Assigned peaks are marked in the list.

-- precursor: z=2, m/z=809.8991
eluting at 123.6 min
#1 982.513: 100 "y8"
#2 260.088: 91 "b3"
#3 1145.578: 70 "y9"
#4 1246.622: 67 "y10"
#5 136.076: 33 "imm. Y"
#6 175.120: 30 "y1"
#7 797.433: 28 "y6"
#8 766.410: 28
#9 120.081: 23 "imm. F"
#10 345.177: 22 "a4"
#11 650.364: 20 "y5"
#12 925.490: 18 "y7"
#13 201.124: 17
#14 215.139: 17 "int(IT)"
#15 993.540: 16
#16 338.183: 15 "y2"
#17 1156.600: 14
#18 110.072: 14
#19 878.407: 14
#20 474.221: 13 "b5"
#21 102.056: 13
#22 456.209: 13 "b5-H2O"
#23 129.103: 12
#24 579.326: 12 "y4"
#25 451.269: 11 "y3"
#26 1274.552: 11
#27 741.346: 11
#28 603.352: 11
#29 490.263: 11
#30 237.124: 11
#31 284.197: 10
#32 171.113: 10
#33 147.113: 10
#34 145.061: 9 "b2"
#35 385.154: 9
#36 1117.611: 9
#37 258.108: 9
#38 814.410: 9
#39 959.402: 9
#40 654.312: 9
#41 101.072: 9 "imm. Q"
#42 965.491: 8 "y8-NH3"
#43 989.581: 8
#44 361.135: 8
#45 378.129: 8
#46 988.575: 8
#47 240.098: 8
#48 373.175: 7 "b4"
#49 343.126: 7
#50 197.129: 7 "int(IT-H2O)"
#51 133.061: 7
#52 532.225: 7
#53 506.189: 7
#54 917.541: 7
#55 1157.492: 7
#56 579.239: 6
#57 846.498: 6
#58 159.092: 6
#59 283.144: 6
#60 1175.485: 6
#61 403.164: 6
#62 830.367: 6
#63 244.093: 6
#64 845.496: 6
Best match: SGDITYGQFAQLYR
Match probability: 99%
Mods: none
Molecular formula: C73H107N19O23
Precursor error: +3.0 ppm
Backbone bonds with an ion: 12 of 13
Protein: 1-phosphatidylinositol 4,5-bisphosphate phosphodiesterase gamma-1 (PLCG1, P19174)
Protein positions: 205-218
Taxon: Homo sapiens
Residues the ladder does not order: S1-G2

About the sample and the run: The sample comes from Homo sapiens. Enzyme: trypsin. Acquisition details: instrument Q Exactive HF, fragmentation HCD.